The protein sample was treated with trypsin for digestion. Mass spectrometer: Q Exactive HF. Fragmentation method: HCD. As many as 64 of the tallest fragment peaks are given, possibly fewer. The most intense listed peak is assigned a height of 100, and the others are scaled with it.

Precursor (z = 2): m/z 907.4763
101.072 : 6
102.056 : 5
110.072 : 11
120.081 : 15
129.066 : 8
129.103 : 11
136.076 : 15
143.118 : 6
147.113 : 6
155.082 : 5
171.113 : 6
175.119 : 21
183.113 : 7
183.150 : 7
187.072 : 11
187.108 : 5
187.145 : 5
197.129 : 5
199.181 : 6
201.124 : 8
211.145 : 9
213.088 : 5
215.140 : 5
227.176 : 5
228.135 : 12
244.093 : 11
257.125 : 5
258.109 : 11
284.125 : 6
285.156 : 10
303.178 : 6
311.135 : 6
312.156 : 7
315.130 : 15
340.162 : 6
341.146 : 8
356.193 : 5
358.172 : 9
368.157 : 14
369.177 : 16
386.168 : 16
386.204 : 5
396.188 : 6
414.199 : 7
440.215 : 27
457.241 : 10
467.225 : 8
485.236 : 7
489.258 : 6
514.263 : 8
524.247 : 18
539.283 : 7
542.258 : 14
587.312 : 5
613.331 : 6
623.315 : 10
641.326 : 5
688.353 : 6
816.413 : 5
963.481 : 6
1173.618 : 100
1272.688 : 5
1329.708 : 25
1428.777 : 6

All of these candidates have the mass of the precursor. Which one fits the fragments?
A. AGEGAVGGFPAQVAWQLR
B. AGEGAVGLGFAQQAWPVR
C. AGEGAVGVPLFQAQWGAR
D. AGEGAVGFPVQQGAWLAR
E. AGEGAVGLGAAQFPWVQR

Option C: AGEGAVGVPLFQAQWGAR. Matched b and y ions by option: 10 for A, 10 for B, 18 for C, 10 for D and 11 for E.

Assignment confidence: 99%
Matched peaks:
- 101.072: a(2)
- 102.056: Imm-E
- 120.081: Imm-F
- 129.066: b(2)
- 143.118: AV-CO internal
- 171.113: AV internal
- 175.119: y(1)
- 183.150: PL-CO internal
- 187.072: GE internal
- 197.129: VP internal
- 211.145: PL internal
- 228.135: GAV internal
- 244.093: GEG internal
- 258.109: b(3)
- 285.156: GAVG internal
- 303.178: y(3)
- 315.130: b(4)
- 358.172: a(5)
- 368.157: b(5)-H2O
- 386.168: b(5)
- 457.241: a(6)
- 467.225: b(6)-H2O
- 485.236: b(6)
- 489.258: y(4)
- 514.263: a(7)
- 524.247: b(7)-H2O
- 542.258: b(7)
- 587.312: y(10)^2
- 613.331: a(8)
- 623.315: b(8)-H2O
- 641.326: b(8)
- 688.353: y(6)
- 816.413: y(7)
- 963.481: y(8)
- 1173.618: y(10)
- 1272.688: y(11)
- 1329.708: y(12)
- 1428.777: y(13)